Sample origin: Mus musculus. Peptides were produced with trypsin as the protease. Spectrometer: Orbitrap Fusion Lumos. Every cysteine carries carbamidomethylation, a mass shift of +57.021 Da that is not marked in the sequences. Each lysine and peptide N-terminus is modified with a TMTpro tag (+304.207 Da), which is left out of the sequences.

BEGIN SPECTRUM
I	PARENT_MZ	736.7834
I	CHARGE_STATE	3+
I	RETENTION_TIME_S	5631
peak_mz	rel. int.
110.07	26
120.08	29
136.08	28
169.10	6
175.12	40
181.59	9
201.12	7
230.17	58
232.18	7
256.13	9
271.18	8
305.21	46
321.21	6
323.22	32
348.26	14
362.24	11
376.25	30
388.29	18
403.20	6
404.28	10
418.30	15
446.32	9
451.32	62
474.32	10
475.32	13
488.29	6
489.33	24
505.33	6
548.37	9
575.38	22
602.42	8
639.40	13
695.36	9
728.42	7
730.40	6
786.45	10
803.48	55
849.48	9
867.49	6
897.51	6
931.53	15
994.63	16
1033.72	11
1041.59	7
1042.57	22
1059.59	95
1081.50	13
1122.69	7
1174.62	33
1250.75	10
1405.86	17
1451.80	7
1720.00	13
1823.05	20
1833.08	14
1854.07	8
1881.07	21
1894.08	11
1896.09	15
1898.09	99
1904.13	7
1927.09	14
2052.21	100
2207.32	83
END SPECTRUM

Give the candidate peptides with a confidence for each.
  ALLKDQQPGTFLLR, 99%

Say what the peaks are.
175.12,y1+
803.48,y7+
931.53,y8+
1059.59,y9+
1174.62,y10+
1720.00,y12+
1833.08,y13+
376.25,b1+
489.33,b2+
602.42,b3+
575.38,b5++
639.40,b6++
1405.86,b7+
271.18,y2-NH3+
786.45,y7-NH3+
1041.59,y9-H2O+
1042.57,y9-NH3+
348.26,a1+
256.13,internal PGT
403.20,internal PGTF
120.08,imm F
305.21,whole tag